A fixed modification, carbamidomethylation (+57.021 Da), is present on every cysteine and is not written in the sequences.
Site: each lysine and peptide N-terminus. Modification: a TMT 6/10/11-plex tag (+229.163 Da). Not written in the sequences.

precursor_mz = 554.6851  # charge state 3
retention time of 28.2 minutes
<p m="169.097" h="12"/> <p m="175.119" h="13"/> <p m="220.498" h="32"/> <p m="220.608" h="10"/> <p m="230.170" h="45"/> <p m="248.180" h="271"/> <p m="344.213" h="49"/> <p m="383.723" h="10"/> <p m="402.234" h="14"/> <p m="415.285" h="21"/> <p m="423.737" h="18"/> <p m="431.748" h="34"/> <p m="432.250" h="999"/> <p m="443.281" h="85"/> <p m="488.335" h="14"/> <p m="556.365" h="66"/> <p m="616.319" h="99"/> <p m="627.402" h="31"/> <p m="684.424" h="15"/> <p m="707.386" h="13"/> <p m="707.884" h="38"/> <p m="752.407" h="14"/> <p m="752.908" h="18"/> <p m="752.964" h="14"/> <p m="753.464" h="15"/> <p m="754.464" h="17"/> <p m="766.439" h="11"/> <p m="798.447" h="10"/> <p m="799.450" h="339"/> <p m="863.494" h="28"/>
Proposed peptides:
1. TLQDELKK - 0.60
Observed mass: 1661.033 Da
Peak identities:
<p m="169.097" h="12"/>(unassigned) <p m="175.119" h="13"/>(unassigned) <p m="220.498" h="32"/>(unassigned) <p m="220.608" h="10"/>(unassigned) <p m="230.170" h="45"/>(intact tag) <p m="248.180" h="271"/>(unassigned) <p m="344.213" h="49"/>(unassigned) <p m="383.723" h="10"/>(unassigned) <p m="402.234" h="14"/>(unassigned) <p m="415.285" h="21"/>(unassigned) <p m="423.737" h="18"/>(unassigned) <p m="431.748" h="34"/>(unassigned) <p m="432.250" h="999"/>(unassigned) <p m="443.281" h="85"/>(unassigned) <p m="488.335" h="14"/>(y4++) <p m="556.365" h="66"/>(unassigned) <p m="616.319" h="99"/>(unassigned) <p m="627.402" h="31"/>(unassigned) <p m="684.424" h="15"/>(unassigned) <p m="707.386" h="13"/>(unassigned) <p m="707.884" h="38"/>(unassigned) <p m="752.407" h="14"/>(unassigned) <p m="752.908" h="18"/>(unassigned) <p m="752.964" h="14"/>(unassigned) <p m="753.464" h="15"/>(unassigned) <p m="754.464" h="17"/>(unassigned) <p m="766.439" h="11"/>(unassigned) <p m="798.447" h="10"/>(unassigned) <p m="799.450" h="339"/>(unassigned) <p m="863.494" h="28"/>(unassigned)

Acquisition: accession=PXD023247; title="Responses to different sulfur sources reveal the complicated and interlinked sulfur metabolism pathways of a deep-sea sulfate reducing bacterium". Sample source (organism): Oceanidesulfovibrio marinus. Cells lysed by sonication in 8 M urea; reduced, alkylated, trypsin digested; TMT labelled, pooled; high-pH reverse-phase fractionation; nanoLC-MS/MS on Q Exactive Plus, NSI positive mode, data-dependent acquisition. Enzymatic digestion was performed using trypsin. Peptides were fragmented with HCD and the spectra were recorded on Q Exactive Plus.